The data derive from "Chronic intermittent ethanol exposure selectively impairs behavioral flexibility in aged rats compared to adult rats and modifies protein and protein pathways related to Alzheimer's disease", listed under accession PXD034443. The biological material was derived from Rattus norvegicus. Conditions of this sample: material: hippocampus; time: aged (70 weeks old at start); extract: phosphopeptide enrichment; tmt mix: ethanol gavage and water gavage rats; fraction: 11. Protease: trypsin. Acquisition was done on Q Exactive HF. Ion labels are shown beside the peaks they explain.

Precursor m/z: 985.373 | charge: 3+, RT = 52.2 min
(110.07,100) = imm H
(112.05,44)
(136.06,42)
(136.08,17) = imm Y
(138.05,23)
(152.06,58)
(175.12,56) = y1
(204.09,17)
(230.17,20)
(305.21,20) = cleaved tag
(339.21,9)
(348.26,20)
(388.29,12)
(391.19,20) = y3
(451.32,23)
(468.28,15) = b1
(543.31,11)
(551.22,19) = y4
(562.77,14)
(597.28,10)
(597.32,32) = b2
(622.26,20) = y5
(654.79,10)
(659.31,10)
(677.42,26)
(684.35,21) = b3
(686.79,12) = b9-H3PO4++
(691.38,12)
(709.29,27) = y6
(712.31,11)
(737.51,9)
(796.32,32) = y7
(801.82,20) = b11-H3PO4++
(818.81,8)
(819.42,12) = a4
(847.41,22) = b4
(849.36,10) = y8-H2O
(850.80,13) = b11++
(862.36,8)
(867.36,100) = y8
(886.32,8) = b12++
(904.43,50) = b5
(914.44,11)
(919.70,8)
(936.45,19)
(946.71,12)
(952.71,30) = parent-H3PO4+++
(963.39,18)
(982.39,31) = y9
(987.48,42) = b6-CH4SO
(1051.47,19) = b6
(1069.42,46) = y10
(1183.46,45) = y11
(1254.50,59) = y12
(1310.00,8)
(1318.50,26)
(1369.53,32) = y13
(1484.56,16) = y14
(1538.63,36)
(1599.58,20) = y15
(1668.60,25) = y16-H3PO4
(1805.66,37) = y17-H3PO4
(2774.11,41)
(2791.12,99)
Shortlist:
1. (+304.21)-YESYGM(+15.99)HS(+79.97)DDDANSDASSAC(+57.02)SER - 0.99
Mods: a TMTpro tag on the N-terminus, oxidation on M6, phosphorylation on S8 and carbamidomethylation on C20
Intensity explained: 60%
Bond coverage: 20 of 22
Neutral mass: 2953.097 Da